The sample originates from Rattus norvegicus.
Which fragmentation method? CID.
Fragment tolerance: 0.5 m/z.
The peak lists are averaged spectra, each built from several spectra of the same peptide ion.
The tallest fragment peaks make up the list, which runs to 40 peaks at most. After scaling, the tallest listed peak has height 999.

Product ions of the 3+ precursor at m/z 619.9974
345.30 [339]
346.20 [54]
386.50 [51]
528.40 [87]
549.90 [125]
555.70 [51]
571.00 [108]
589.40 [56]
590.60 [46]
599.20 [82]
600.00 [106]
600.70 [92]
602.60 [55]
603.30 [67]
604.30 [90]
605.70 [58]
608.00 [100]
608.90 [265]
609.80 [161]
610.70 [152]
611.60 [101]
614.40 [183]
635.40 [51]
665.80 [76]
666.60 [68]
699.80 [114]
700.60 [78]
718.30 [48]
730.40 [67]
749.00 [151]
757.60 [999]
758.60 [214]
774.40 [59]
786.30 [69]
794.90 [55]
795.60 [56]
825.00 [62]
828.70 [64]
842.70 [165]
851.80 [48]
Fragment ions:
345.30 → y3
528.40 → b4
571.00 → b9++
589.40 → y5
635.40 → b10++
665.80 → y11++
699.80 → b11++
718.30 → y6
730.40 → y12++
757.60 → b12++
794.90 → y13++
842.70 → b14++
First choice: LREESRQLKEEDGLR
ID confidence: 0.99
Competing matches: none in contention
Mods: none; Calculated monoisotopic mass: 1856.9704 Da; Share of listed intensity explained: 44%; Backbone bonds with an ion: 8 of 14; Stretches of unproven order: L1-R2, S5-K9, G13-L14